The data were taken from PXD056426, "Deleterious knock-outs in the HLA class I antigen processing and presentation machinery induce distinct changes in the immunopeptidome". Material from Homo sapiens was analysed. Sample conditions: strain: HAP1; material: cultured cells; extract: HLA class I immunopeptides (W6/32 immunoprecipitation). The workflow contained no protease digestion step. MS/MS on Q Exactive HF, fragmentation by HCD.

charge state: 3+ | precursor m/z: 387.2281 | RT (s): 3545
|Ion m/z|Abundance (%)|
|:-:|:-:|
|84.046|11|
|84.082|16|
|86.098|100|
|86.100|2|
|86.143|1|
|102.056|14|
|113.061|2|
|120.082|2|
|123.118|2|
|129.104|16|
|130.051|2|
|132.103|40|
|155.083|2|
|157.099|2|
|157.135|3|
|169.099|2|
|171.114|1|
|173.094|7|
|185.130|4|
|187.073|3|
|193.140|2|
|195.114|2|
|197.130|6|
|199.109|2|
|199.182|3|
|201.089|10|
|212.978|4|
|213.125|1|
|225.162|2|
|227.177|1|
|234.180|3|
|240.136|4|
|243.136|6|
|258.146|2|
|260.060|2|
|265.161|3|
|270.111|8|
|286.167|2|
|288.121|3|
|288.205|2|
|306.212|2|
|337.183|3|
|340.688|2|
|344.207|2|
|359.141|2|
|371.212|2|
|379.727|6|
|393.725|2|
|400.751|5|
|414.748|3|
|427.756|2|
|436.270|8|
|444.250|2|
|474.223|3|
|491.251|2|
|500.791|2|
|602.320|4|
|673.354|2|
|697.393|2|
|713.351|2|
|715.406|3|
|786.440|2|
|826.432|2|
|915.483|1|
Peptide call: KESEKIIAEL (firm)
Calculated monoisotopic mass: 1158.6496 Da; Error: +11.1 ppm; Share of listed intensity explained: 65%; Bonds covered: 7 of 9; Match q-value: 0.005; From protein: Kinesin-like protein KIF1B (KIF1B, O60333); Residues: 478-487; Order taken from the database: K1-E2, A8-E9
Matched peaks: 84.046 = immonium E-H2O; 84.082 = immonium K-NH3; 86.098 = immonium L/I; 102.056 = immonium E; 132.103 = y1; 157.135 = int(IA-CO); 173.094 = b3++; 185.130 = int(IA); 199.182 = int(II-CO); 201.089 = int(AE); 227.177 = int(II); 240.136 = b2-H2O; 243.136 = y2-H2O; 258.146 = b2; 414.748 = b7++; 474.223 = b4; 602.320 = b5; 697.393 = b6-H2O; 715.406 = b6